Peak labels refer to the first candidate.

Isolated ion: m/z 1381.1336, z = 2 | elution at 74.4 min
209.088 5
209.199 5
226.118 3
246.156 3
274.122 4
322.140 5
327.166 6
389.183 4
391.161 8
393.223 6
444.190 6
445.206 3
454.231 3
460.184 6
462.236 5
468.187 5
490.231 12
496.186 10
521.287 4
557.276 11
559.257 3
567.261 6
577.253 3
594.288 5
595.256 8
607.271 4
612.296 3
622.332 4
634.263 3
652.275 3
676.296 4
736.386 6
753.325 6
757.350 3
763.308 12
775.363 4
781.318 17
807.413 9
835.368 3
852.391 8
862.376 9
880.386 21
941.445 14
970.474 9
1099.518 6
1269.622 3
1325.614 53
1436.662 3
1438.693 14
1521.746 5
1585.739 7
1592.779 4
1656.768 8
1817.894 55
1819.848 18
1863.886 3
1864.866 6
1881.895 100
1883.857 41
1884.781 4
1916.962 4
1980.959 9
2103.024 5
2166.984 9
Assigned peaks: y16 (1881.895), y16-64 (1817.894), y11 (1325.614), b8 (880.386), b7 (781.318), y12 (1438.693), y16^2+ (941.445), b7-18 (763.308), internal PQAM(ox)L (557.276), b4 (496.186), y8 (970.474), y7 (807.413), y17 (1980.959), b8-18 (862.376), b5 (595.256), y14 (1656.768), a8 (852.391), y13 (1585.739), y16-17 (1864.866), a7 (753.325), internal C(pam)VGE (460.184), y9 (1099.518), internal PQAM(ox) (444.190), a5 (567.261), y3 (393.223), y19-64 (2103.024), b3 (322.140), internal C(pam)V (274.122), y14-64 (1592.779), y17-64 (1916.962), y5 (622.332), y4 (521.287), b6 (652.275), b5-18 (577.253), internal PQ (226.118), y2 (246.156), b13 (1436.662), y16-18 (1863.886), internal EVPQ (454.231), b6-18 (634.263)
Ranked matches: {"TGYC(pam)VGEVPQAM(ox)LPEEYANTQFAR": "90%"}
Molecular formula: C120H181N31O40S2; Monoisotopic mass: 2760.2524 Da; Mass error: +0.1 ppm; Intensity explained: 74%; Order not fixed by the main ion series: T1-Y3, P9-Q10, P14-E15, A18-N19, A23-R24

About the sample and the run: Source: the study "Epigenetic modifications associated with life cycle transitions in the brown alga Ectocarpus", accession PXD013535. The sample is from Ectocarpus siliculosus. Experimental condition: strain: Ec32; material: histones from isolated nuclei; extract: acid-extracted histones, SDS-PAGE gel band, protease digest. Proteins were subjected to digestion with trypsin. The peptide ions were fragmented by HCD; the mass spectrometer was Q Exactive HF-X.